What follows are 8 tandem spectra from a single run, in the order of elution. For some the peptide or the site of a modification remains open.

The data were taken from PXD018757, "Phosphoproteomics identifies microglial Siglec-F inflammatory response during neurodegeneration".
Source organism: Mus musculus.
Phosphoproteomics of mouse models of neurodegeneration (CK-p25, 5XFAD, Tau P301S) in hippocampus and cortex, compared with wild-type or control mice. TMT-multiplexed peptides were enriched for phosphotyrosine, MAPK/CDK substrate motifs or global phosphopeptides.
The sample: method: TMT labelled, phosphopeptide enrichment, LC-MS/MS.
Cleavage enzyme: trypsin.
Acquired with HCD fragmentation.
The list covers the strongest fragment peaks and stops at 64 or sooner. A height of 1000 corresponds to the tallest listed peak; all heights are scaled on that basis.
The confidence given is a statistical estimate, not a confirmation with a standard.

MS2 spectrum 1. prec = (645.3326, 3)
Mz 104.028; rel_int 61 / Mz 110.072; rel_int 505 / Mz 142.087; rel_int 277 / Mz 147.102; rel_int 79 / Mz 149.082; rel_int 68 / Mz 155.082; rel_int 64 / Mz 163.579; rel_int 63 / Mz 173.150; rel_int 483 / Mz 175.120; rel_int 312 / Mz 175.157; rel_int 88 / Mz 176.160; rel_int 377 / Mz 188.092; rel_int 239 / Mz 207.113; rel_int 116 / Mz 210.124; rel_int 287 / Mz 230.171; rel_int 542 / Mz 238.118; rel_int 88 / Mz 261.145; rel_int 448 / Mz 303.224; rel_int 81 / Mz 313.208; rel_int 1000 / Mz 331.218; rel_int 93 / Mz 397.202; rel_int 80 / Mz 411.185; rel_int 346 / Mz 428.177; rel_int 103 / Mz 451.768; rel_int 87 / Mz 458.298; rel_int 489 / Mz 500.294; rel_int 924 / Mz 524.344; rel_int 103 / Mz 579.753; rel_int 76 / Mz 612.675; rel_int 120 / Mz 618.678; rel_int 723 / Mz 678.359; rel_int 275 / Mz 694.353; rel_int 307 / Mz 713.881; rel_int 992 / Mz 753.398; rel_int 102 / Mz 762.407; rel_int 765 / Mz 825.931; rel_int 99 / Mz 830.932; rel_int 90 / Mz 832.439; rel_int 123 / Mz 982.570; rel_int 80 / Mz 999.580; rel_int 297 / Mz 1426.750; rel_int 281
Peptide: (tmt)-T(ph)PPGSGEPPK(tmt)SGER (90%)
Ion assignments: y1 (175.120), tag ion (230.171), b1 (411.185), int PGSGE (428.177), y6++ (451.768), y7++ (500.294), precursor-H3PO4+++ (612.675), y12++ (713.881), y13-H2O++ (753.398), y13++ (762.407), y7 (999.580), y12 (1426.750)

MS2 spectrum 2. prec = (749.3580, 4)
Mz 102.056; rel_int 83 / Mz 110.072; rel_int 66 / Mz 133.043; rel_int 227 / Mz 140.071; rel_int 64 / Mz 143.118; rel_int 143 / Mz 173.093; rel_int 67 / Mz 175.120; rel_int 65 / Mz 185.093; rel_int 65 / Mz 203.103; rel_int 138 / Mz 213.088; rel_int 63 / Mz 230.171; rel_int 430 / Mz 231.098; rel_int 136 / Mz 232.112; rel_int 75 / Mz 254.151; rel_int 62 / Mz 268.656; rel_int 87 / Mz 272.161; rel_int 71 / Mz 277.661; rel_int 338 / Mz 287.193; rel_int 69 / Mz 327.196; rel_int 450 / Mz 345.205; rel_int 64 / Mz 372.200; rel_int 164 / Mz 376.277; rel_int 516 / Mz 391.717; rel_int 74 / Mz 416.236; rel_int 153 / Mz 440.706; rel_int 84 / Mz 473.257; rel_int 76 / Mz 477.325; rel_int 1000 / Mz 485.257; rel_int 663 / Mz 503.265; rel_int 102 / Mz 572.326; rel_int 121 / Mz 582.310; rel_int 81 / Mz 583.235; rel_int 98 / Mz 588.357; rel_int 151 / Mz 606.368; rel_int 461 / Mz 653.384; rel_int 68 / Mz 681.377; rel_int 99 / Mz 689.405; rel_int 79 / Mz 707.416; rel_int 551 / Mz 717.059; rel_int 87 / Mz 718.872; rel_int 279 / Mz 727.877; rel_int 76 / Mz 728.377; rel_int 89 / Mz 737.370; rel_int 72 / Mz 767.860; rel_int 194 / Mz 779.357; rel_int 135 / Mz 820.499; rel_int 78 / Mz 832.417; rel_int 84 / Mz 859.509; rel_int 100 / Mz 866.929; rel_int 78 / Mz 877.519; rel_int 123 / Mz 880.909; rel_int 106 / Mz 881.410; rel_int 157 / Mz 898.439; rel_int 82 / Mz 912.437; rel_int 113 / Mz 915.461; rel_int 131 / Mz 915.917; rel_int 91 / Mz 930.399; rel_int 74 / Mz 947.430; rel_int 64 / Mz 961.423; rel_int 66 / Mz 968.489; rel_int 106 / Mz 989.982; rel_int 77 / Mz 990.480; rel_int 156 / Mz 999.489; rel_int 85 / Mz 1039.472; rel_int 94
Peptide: (tmt)-GES(ph)PVTADVSRGS(ph)PEC(cam)VGLTETK(tmt) (75%); (tmt)-GES(ph)PVTADVS(ph)RGSPEC(cam)VGLTETK(tmt) (20%)
Localization is not certain.
Ion assignments for the leading candidate: immonium E (102.056), immonium C(cam) (133.043), int TA (173.093), int TE-CO (203.103), int TE-H2O (213.088), tag ion (230.171), int TE (231.098), int VTA-H2O (254.151), int VTA (272.161), b1 (287.193), y4-H2O++ (345.205), y1 (376.277), b2 (416.236), y2 (477.325), b3-H3PO4 (485.257), b4-H3PO4 (582.310), b3 (583.235), y3-H2O (588.357), y3 (606.368), b5-H3PO4 (681.377), y4-H2O (689.405), y4 (707.416), b13-H3PO4++ (767.860), b5 (779.357), y5 (820.499), y6-H2O (859.509), y6 (877.519), b15-H3PO4++ (880.909), b15-H3PO4++ iso1 (881.410), b8-H3PO4 (968.489)

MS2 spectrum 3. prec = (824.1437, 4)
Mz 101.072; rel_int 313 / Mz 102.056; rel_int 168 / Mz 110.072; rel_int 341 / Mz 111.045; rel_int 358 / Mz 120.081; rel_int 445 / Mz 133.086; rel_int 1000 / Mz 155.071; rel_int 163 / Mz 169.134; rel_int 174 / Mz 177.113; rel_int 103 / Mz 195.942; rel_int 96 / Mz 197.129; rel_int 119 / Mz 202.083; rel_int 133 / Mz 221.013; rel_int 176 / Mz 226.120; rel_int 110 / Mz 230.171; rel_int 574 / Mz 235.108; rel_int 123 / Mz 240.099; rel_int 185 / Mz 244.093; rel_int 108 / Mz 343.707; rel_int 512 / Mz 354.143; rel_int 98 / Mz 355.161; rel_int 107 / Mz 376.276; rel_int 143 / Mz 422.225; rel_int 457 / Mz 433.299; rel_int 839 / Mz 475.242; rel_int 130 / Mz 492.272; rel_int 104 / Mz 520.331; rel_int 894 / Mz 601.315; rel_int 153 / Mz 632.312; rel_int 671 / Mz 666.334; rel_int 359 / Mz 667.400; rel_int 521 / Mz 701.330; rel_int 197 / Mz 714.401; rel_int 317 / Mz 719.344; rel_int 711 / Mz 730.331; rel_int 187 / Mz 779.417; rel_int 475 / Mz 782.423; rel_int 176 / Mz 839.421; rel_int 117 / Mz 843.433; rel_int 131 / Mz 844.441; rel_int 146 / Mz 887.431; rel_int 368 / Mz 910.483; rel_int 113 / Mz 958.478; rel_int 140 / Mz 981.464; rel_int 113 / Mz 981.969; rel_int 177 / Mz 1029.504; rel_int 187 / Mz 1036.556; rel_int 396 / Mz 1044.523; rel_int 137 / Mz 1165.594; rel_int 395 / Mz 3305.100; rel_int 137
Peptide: (tmt)-TEGDSPAAALS(ph)PQMHQEPVQQDFSGK(tmt) (90%)
Ion assignments: immonium Q (101.072), immonium E (102.056), immonium H (110.072), immonium F (120.081), int PV-CO (169.134), int PV (197.129), int PQ (226.120), tag ion (230.171), int FS (235.108), int QD (244.093), int QEP (355.161), y1 (376.276), y2 (433.299), y3 (520.331), b4 (632.312), y4 (667.400), b5-H2O (701.330), b5 (719.344), y5 (782.423), b7 (887.431), y6 (910.483), b8 (958.478), b17-H3PO4++ (981.464), b17-H3PO4++ iso1 (981.969), b9 (1029.504)

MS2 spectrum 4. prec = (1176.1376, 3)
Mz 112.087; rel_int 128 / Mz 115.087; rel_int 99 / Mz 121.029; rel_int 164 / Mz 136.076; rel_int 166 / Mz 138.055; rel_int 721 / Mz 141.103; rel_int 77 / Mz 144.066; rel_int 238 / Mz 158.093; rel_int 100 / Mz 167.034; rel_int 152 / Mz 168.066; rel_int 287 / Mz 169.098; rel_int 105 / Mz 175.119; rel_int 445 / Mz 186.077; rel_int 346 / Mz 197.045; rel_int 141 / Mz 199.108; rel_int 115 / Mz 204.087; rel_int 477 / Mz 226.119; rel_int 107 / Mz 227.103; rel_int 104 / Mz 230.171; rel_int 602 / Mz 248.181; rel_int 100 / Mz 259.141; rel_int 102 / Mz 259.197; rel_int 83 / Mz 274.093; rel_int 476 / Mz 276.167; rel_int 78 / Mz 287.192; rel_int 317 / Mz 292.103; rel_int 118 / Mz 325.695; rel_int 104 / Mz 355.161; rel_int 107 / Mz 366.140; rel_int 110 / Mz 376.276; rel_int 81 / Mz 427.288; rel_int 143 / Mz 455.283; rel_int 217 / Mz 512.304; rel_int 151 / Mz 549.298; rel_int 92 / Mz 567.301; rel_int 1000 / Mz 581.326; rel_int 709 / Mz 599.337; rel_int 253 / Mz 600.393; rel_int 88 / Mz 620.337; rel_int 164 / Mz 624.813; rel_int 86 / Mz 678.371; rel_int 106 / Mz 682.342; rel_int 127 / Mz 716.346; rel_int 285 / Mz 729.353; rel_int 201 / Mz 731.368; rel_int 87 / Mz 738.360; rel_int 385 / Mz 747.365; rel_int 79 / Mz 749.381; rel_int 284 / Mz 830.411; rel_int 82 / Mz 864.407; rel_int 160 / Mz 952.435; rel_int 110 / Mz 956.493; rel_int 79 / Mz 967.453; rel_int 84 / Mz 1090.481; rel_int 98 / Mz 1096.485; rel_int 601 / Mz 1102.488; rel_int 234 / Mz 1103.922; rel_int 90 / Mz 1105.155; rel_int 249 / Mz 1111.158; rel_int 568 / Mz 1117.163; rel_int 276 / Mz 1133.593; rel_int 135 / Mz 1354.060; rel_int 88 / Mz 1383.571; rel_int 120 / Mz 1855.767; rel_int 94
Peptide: (tmt)-GPAGS(ph)PC(cam)EEGDDVEEDGTS(ph)DLRDEASSVTR (50%); (tmt)-GPAGS(ph)PC(cam)EEGDDVEEDGT(ph)SDLRDEASSVTR (50%)
Localization is not certain.
Ion assignments for the leading candidate: immonium R-NH3 (112.087), int PA-CO (141.103), y1-NH3 (158.093), int PA (169.098), y1 (175.119), int PAG (226.119), tag ion (230.171), y2-NH3 (259.141), a1 (259.197), y2 (276.167), b1 (287.192), a3 (427.288), b3 (455.283), b4 (512.304), y5 (549.298), y10++ (567.301), b5-H3PO4 (581.326), y6 (620.337), y11++ (624.813), y7-H2O (731.368), y14-H3PO4++ (738.360), y7 (749.381), y8 (864.407), b8-H3PO4 (967.453), y10 (1133.593), b12-H3PO4 (1383.571), b16-H3PO4 (1855.767)

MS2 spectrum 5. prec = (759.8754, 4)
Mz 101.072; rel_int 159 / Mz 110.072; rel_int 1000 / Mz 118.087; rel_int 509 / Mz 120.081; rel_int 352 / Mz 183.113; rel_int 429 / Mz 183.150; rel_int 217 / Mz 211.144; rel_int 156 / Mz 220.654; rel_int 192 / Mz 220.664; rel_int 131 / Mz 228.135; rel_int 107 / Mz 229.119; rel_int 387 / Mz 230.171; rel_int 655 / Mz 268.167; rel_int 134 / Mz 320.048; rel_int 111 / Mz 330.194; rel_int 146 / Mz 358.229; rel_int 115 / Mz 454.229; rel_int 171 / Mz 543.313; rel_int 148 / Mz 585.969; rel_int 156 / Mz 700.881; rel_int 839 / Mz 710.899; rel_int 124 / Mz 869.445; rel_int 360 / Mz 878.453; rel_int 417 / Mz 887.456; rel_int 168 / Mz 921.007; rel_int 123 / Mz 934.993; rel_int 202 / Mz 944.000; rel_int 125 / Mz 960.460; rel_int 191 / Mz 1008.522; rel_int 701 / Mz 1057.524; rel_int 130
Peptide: (tmt)-QGGASQSDK(tmt)T(ph)PEELFHPLGADSQV (80%); (tmt)-QGGAS(ph)QSDK(tmt)TPEELFHPLGADSQV (5%)
Localization is not certain.
Ion assignments for the leading candidate: immonium Q (101.072), immonium H (110.072), y1 (118.087), immonium F (120.081), int PL-CO (183.150), int PL (211.144), y2-H2O (228.135), y2-NH3 (229.119), tag ion (230.171), int PLG (268.167), b1 (358.229), int PLGAD (454.229), b4 (543.313), b10-H3PO4++ (700.881), b13-H3PO4++ (878.453), b14-H3PO4++ (934.993), b8 (960.460), b15-H3PO4++ (1008.522), b15++ (1057.524)

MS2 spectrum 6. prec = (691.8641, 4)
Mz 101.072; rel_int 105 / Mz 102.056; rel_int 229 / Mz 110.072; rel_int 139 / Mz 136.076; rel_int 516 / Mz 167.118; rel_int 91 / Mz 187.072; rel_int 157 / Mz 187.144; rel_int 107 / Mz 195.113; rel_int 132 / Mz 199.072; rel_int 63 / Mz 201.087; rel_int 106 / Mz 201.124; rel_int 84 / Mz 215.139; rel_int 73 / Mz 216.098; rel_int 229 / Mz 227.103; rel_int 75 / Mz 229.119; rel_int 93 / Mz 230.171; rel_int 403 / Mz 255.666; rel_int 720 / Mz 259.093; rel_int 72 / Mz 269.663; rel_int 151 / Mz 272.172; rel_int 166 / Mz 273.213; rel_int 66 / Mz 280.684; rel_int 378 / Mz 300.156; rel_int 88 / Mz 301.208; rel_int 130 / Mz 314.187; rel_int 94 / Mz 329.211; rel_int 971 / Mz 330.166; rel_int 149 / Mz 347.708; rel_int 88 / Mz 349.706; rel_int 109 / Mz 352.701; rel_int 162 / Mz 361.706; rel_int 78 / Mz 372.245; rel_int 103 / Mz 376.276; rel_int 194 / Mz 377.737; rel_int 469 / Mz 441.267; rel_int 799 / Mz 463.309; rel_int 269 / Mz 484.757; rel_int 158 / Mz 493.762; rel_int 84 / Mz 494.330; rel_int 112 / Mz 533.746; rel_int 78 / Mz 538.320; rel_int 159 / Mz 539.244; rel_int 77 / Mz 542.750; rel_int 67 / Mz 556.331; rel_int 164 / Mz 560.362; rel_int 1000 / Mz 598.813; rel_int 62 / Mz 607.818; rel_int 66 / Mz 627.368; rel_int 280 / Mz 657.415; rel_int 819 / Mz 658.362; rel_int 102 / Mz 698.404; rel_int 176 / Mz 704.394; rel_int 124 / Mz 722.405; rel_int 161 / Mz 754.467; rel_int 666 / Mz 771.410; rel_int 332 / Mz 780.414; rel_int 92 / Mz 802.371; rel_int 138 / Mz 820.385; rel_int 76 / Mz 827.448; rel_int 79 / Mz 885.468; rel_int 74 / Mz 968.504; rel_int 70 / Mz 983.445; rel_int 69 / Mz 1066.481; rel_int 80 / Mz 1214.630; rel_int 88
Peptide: (tmt)-AAS(ph)PPSYTLDLGESQLAPPPSK(tmt) (99%)
Ion assignments: immonium Q (101.072), immonium E (102.056), immonium Y (136.076), int PP-CO (167.118), int GE (187.072), int TL-CO (187.144), int PP (195.113), int LD-CO (201.124), int TL (215.139), int SQ (216.098), int LD (229.119), tag ion (230.171), y3-NH3++ (272.172), a1 (273.213), y3++ (280.684), int LGE (300.156), b1 (301.208), y4++ (329.211), int TLD (330.166), b2 (372.245), y1 (376.276), y5++ (377.737), b3-H3PO4 (441.267), y2 (463.309), b4-H3PO4 (538.320), b3 (539.244), y3 (560.362), y4 (657.415), b6-H3PO4 (722.405), y5 (754.467), b6-H2O (802.371), b6 (820.385), b7-H3PO4 (885.468), b7 (983.445), b8-H2O (1066.481), b10-H3PO4 (1214.630)

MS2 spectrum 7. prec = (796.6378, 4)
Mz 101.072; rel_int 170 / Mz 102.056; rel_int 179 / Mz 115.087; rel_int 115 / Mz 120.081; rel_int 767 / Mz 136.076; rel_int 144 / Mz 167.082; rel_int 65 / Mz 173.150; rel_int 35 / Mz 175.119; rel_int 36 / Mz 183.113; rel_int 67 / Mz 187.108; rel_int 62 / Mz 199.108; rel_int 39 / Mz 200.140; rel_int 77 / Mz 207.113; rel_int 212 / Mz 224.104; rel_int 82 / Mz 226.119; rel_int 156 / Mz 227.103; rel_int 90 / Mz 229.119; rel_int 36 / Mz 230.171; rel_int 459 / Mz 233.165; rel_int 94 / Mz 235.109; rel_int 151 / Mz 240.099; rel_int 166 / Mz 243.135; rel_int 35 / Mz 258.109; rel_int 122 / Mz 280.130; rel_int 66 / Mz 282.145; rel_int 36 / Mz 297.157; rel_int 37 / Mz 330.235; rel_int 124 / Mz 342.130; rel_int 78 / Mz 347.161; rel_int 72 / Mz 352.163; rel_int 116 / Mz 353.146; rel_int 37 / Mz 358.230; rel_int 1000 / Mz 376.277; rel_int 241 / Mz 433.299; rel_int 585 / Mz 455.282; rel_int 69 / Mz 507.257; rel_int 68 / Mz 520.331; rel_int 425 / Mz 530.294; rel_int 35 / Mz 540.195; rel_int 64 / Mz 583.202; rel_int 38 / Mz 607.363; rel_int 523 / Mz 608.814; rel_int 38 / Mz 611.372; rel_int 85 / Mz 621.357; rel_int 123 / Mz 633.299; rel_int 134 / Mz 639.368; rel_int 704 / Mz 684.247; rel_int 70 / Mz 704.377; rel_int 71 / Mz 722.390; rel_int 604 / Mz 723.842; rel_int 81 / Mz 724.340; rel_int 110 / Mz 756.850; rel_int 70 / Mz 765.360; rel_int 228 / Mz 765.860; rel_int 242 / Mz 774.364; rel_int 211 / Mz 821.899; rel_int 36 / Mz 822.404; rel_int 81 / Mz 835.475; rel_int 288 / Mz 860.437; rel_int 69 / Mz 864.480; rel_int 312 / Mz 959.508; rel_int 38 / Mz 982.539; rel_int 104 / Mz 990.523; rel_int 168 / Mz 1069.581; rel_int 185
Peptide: (tmt)-QPPSPQGS(ph)PEDDTLEQVSFLDSSGK(tmt) (99%)
Ion assignments: immonium Q (101.072), immonium E (102.056), immonium F (120.081), int VS (187.108), int PE-CO (199.108), int SF-CO (207.113), int PQ (226.119), int PE (227.103), int LD (229.119), tag ion (230.171), int SF (235.109), int EQ-H2O (240.099), int LE (243.135), int EQ (258.109), int PPS (282.145), a1 (330.235), int PED (342.130), b1 (358.230), y1 (376.277), y2 (433.299), b2 (455.282), int PPSPQ (507.257), y3 (520.331), y4 (607.363), a4 (611.372), b4-H2O (621.357), b4 (639.368), y5-H2O (704.377), y5 (722.390), y6 (835.475), b6 (864.480), y7 (982.539), b8-H3PO4 (990.523), y8 (1069.581)

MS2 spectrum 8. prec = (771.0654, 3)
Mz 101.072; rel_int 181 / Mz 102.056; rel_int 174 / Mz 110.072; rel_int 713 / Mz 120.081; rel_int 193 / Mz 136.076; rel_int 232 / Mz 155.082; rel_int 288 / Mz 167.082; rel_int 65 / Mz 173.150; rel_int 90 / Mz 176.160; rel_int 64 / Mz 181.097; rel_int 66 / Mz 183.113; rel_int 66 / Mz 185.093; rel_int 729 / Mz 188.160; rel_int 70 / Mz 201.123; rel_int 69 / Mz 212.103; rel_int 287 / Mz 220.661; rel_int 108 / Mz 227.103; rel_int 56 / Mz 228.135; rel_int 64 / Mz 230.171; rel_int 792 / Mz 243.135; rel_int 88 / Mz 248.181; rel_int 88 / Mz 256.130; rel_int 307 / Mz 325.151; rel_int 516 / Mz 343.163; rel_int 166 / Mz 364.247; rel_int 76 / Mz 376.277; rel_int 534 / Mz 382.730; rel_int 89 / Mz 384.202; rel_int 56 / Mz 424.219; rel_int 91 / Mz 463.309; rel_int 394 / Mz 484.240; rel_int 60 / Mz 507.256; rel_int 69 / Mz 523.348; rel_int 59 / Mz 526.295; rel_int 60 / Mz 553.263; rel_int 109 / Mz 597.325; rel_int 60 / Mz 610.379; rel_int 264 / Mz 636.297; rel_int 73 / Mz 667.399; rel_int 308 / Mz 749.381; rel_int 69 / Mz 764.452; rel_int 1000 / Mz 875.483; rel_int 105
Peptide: (ac)-AAASVTS(ph)PGSLELLQPGFSK(tmt) (65%); (ac)-AAASVTSPGS(ph)LELLQPGFSK(tmt) (20%); (ac)-AAASVT(ph)SPGSLELLQPGFSK(tmt) (5%)
Localization is not certain.
Ion assignments for the leading candidate: immonium Q (101.072), immonium E (102.056), immonium F (120.081), int PG (155.082), b2-H2O (167.082), int VT-H2O (183.113), b2 (185.093), int VT (201.123), a3 (228.135), tag ion (230.171), int LE (243.135), b3 (256.130), b4-H2O (325.151), b4 (343.163), y1 (376.277), y5++ (382.730), b5-H2O (424.219), y2 (463.309), int PGSLE (484.240), int PGSLEL (597.325), y3 (610.379), y4 (667.399), y5 (764.452), y6-NH3 (875.483)